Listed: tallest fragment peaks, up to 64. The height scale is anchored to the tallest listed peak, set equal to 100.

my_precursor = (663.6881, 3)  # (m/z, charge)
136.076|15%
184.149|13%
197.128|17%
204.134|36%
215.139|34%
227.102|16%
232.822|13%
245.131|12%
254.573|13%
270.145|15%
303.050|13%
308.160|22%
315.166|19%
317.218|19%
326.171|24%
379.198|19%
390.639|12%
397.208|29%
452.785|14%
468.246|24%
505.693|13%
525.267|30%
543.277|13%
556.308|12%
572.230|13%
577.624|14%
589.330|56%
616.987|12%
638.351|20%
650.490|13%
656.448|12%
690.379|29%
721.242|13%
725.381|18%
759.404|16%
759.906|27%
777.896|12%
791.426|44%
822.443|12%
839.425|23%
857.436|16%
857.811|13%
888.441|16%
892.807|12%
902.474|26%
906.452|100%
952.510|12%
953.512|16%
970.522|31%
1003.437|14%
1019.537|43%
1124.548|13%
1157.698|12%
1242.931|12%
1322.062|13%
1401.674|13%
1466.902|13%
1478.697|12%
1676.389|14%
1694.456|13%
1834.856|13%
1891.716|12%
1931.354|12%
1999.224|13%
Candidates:
* ELTAAGLSNLIDTTGNTIGK (confidence 0.90)
Formula: C84H145N23O32 | Theoretical neutral mass: 1988.0426 Da | Mass error: -0.1 ppm | Bond coverage: 9 of 19 | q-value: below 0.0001 | Measured neutral mass: 1988.042 Da | Order taken from the database: E1-G6, L7-N9, G15-T17, G19-K20
Peak labels:
204.134	y2
215.139	a2
315.166	int. LSN
317.218	y3
326.171	b3-H2O
397.208	b4-H2O
468.246	b5-H2O
525.267	b6-H2O
543.277	b6
589.330	y6
638.351	b7-H2O
690.379	y7
725.381	b8-H2O
791.426	y8
839.425	b9-H2O
857.436	b9
888.441	y9-H2O
906.452	y9
952.510	b10-H2O
970.522	b10
1019.537	y10

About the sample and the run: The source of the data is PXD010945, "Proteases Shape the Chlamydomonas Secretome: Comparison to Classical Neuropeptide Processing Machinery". The specimen is from Chlamydomonas reinhardtii. Sample conditions: material: soluble secretome of mating gametes; extract: SDS-PAGE gel slice, tryptic digest. Proteins were subjected to digestion with trypsin. Recorded on Orbitrap Fusion.